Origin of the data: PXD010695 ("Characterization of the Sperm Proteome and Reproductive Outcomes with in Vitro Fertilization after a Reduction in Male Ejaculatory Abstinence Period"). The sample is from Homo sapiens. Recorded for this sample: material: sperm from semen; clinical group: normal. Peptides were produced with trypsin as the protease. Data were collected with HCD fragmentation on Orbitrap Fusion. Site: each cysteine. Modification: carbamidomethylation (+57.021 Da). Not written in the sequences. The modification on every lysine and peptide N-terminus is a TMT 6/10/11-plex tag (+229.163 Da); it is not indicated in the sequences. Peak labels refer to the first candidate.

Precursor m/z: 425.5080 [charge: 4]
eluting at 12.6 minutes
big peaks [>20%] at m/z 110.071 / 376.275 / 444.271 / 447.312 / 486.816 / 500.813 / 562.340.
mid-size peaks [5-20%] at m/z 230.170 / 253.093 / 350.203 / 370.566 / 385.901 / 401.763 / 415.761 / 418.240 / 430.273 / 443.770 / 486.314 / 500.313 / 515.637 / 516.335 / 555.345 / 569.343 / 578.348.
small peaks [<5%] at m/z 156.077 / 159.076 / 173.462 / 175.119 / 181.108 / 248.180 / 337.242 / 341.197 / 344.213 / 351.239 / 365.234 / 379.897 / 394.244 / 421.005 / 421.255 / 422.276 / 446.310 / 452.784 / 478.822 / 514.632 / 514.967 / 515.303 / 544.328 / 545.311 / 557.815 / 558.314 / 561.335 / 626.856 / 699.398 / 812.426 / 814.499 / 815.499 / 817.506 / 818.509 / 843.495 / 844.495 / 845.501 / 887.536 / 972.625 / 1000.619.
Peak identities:
| m/z | ion |
|---|---|
| 376.275 | y1 |
| 447.312 | y2 |
| 562.340 | y3 |
| 699.398 | y4 |
| 350.203 | y4++ |
| 344.213 | b1 |
| 351.239 | b2++ |
| 415.761 | b3++ |
| 887.536 | b4 |
| 444.271 | b4++ |
| 1000.619 | b5 |
| 500.813 | b5++ |
| 569.343 | b6++ |
| 379.897 | b6+++ |
| 626.856 | b7++ |
| 418.240 | b7+++ |
| 544.328 | y3-H2O |
| 545.311 | y3-NH3 |
| 972.625 | a5 |
| 421.005 | precursor-H2O++++ |
| 421.255 | precursor-NH3++++ |
| 253.093 | internal HN[+0.9840] |
| 110.071 | immonium H |
| 230.170 | cleaved tag |
Ranking:
1. NKEGLHN[+0.9840]AK (confidence 99%)
Modifications: deamidation on N7
Molecular formula: C66[13C]12H130N17[15N]3O21
Calculated mass: 1698.0033 Da
Backbone bonds with an ion: 8 of 8
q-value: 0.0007
Measured neutral mass: 1698.003 Da